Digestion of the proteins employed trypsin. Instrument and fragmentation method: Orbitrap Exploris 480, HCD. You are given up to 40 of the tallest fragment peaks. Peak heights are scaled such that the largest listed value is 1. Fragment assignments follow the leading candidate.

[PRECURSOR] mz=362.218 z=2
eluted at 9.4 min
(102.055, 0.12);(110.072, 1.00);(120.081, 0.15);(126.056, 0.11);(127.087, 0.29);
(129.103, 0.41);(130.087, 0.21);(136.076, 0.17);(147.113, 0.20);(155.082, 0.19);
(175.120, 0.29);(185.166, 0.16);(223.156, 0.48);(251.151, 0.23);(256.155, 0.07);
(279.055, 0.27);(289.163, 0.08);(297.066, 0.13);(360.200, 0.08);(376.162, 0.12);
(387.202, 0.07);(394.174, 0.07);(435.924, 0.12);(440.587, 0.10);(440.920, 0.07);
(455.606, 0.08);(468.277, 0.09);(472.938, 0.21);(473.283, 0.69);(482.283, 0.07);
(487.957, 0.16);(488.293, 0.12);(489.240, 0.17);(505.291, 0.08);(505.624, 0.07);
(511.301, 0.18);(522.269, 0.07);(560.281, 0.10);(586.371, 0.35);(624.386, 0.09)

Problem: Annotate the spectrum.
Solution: 110.072 is imm H; 175.120 is y1; 223.156 is a2; 251.151 is b2; 289.163 is y3; 473.283 is y5; 586.371 is y6

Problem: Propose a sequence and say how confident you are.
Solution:
1) HLALGGR	0.90